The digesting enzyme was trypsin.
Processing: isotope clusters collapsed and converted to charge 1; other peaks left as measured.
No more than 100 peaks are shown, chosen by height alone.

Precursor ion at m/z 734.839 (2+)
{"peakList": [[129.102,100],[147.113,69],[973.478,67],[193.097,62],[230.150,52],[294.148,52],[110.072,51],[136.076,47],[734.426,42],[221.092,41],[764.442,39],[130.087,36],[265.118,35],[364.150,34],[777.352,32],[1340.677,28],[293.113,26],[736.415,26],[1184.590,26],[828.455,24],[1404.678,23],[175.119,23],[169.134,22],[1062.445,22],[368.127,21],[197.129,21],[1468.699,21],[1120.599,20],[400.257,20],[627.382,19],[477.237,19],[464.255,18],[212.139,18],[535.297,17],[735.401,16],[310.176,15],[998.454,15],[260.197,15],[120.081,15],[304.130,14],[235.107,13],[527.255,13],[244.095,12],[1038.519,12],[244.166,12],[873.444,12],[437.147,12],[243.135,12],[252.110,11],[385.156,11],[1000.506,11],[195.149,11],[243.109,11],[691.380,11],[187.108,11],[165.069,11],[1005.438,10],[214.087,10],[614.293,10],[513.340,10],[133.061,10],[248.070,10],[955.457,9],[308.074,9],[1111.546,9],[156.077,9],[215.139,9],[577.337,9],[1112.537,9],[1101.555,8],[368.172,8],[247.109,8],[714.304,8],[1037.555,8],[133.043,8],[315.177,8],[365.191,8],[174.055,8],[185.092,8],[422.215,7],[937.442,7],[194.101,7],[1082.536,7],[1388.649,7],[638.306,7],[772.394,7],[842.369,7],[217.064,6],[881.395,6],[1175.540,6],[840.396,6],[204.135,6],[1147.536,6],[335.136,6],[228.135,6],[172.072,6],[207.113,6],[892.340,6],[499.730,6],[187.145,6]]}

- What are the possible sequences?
  GYM[+15.9949]C[+57.0215]IHNLGIM[+15.9949]K
Probability correct: 99%

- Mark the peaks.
  imm H (110.072) | y_1-H2O+ (129.102) | y_1-NH3+ (130.087) | imm C(cam) (133.043) | imm Y (136.076) | y_1+ (147.113) | a_2+ (193.097) | a_2+ isotope (194.101) | b_2+ (221.092) | y_2-CH4SO+ (230.150) | y_2+ (294.148) | b_3-CH4SO+ (304.130) | internal IHN (365.191) | b_3+ (368.127) | y_4-CH4SO+ (400.257) | internal HNLG (422.215) | y_4+ (464.255) | y_5-CH4SO+ (513.340) | y_5+ (577.337) | y_6-CH4SO+ (627.382) | y_6+ (691.380) | b_6-CH4SO+ (714.304) | y_7-CH4SO+ (764.442) | b_7+ (892.340) | b_9-CH4SO+ (998.454) | b_8+ (1005.438) | y_9-CH4SO+ (1037.555) | b_9+ (1062.445) | y_9+ (1101.555) | a_10+ (1147.536) | b_10+ (1175.540) | y_10-CH4SO+ (1184.590)

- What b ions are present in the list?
  b2, b3, b7, b8, b9 and b10.

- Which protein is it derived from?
  Dynamin (LOC118263130, A0A9R0CVM1, Spodoptera frugiperda), residues 524 to 535 (not unique: other genes encoding it, 2).